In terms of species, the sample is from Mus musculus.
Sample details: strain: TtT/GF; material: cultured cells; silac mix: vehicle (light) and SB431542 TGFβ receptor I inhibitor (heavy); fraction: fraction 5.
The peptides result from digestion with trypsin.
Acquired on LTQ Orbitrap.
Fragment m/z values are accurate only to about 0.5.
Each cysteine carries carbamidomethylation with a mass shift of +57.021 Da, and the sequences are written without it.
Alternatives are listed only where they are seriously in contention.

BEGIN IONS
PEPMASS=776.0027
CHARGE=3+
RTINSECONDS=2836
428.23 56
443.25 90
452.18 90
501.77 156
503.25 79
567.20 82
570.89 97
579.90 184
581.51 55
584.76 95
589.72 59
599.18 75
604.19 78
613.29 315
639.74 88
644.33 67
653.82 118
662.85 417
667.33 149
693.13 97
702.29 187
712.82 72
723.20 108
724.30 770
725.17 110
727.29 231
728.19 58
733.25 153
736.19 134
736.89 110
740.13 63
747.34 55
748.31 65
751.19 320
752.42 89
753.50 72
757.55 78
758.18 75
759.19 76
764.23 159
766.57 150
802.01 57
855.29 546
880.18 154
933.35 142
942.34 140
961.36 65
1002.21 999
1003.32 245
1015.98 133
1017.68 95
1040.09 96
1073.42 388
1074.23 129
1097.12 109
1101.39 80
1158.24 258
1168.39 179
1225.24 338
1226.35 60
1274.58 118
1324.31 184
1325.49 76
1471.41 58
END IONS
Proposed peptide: R[Label:13C(6)]ECPSDECGAGVFMGSHFDR[Label:13C(6)]
Confidence: 99%
Not ruled out: n/a
Molecular formula: C82[13C]12H140N30O33S3; Calculated mass: 2324.9764 Da; Precursor mass error: +4.2 ppm; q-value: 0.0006; Organism: Mus musculus; Observed mass: 2324.986 Da
Identified fragments: y8 1002.21 | y6 724.30 | y7 855.29 | b12²⁺ 662.85 | b19²⁺ 1073.42 | b11 1225.24 | b6 751.19 | b11²⁺ 613.29 | y10 1158.24 | y8+i 1003.32 | b13-H2O²⁺ 727.29 | b12 1324.31 | y10²⁺ or y4 579.90 | b10 1168.39 | y8²⁺ 501.77 | b7 880.18 | b6-H2O 733.25 | y5 667.33 | b17-H2O²⁺ 933.35 | b17²⁺ 942.34 | b13²⁺ 736.19 | b18²⁺ 1015.98 | b12-H2O²⁺ 653.82 | y6+i 725.17 | b9 1097.12 | b8 1040.09 | b10²⁺ 584.76 | y18²⁺ 1017.68 | y3 443.25 | b3 452.18 | y9 1101.39 | b11-H2O²⁺ 604.19 | b12+i 1325.49 | b11+i 1226.35 | b13 1471.41 | b14²⁺ 802.01 | y7²⁺ 428.23